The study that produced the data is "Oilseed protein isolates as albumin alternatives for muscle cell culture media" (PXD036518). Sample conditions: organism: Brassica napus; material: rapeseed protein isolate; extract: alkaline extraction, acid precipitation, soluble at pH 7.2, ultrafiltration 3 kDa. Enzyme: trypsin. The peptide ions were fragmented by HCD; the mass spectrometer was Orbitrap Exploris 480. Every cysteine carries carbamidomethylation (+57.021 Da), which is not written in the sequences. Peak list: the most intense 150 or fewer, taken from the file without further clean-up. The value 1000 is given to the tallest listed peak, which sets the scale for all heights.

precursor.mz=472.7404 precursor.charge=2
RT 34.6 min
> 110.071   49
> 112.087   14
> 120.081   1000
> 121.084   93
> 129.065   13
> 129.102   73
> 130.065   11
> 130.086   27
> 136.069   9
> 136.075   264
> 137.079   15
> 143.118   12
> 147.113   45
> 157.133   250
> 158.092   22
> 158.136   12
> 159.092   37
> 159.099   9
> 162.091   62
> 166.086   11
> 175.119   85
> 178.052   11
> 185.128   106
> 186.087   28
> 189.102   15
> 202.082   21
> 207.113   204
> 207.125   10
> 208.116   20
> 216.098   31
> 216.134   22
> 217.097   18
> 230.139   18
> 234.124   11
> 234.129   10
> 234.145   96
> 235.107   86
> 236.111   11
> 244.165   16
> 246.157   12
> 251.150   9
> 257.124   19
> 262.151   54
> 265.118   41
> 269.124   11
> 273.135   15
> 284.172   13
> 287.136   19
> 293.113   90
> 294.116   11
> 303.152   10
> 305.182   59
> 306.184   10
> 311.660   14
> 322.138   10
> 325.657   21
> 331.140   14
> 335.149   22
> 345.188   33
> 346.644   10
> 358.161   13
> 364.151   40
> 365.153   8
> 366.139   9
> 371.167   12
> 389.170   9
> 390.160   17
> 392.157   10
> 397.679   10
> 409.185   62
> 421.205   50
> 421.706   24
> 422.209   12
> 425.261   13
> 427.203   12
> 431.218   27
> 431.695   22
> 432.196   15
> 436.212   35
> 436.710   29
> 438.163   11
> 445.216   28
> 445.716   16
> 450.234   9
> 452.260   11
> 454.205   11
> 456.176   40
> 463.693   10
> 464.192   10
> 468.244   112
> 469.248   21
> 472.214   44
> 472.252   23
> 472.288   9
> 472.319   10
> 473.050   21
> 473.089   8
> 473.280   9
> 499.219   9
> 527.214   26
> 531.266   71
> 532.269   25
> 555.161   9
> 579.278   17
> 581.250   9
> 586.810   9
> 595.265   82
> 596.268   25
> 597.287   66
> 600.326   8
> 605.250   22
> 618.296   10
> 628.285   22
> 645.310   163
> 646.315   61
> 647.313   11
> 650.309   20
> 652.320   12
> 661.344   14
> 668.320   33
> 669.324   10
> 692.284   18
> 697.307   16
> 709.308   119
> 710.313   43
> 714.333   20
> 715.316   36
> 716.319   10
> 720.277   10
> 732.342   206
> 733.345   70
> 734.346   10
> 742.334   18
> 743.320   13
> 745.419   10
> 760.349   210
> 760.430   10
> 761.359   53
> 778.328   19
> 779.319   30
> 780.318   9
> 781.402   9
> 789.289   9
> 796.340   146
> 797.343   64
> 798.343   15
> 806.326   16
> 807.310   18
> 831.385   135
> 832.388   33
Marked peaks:
147.113 y1 +K
234.145 y2 +S
305.182 y3 +A
468.244 y4 +Y
597.287 y5 +E
760.349 y6 +Y
831.385 y7 +A
185.128 b2 +LA
129.102 y1-H2O
130.086 y1-NH3
216.134 y2-H2O
450.234 y4-H2O
579.278 y5-H2O
742.334 y6-H2O
743.320 y6-NH3
157.133 a2
322.138 int. YAS
364.151 int. AYE
438.163 int. YEY-H2O
456.176 int. YEY
527.214 int. AYEY
136.075 imm(Y)
137.079 imm(Y) 13C
158.136 a2 13C
306.184 y3 13C
365.153 int. AYE 13C
469.248 y4 13C
761.359 y6 13C
832.388 y7 13C
Match: LAYEYASK [0.99]
Modifications: none
Chemical formula: C44H65N9O14
Calculated monoisotopic mass: 943.4651 Da
Precursor mass error: +1.2 ppm
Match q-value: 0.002
Precursor neutral mass: 943.466 Da